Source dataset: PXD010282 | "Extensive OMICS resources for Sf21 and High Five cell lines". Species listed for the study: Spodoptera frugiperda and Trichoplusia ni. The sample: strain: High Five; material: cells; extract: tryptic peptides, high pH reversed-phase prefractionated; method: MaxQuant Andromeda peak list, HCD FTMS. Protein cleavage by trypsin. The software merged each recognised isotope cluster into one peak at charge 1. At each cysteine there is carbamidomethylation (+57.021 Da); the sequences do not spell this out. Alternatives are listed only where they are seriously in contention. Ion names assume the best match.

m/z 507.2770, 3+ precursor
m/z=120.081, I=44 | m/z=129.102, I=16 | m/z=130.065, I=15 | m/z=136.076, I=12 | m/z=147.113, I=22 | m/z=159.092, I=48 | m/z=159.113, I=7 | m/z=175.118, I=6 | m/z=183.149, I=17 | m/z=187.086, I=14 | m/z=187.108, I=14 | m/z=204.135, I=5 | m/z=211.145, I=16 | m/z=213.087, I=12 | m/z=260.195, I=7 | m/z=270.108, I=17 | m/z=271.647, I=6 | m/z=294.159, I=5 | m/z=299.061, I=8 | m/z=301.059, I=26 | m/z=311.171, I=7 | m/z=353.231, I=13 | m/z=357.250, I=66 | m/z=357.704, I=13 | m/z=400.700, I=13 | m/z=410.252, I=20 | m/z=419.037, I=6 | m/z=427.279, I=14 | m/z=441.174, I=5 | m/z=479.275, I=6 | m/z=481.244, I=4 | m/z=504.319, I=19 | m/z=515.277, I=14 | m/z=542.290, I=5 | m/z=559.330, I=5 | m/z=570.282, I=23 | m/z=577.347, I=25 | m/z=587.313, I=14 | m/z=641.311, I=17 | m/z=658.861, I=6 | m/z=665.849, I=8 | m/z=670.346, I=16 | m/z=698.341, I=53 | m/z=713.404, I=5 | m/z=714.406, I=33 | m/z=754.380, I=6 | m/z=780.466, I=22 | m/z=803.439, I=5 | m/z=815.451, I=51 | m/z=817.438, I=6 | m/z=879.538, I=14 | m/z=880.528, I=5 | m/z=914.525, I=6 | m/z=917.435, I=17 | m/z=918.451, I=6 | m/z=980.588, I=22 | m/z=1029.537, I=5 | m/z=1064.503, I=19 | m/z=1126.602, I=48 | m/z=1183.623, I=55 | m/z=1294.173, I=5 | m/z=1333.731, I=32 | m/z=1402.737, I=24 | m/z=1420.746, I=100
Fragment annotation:
| m/z | ion |
|---|---|
| 120.081 | immonium F |
| 129.102 | y1-H2O |
| 136.076 | immonium Y |
| 147.113 | y1 |
| 159.113 | a2 |
| 187.108 | b2 |
| 260.195 | y2 |
| 357.250 | y3 |
| 441.174 | STDH internal |
| 504.319 | y4 |
| 559.330 | y9++ |
| 658.861 | y11-NH3++ |
| 780.466 | y6 |
| 879.538 | y7 |
| 980.588 | y8 |
| 1333.731 | y11 |
| 1402.737 | y12-H2O |
| 1420.746 | y12 |
Hits:
#1 VSTDHTVLYFPLK [0.99]
Mods: none | Monoisotopic mass: 1518.8082 Da | Precursor error: +0.6 ppm | Bonds covered: 10 of 12 | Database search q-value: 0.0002 | Organism: Trichoplusia ni | Precursor neutral mass: 1518.809 Da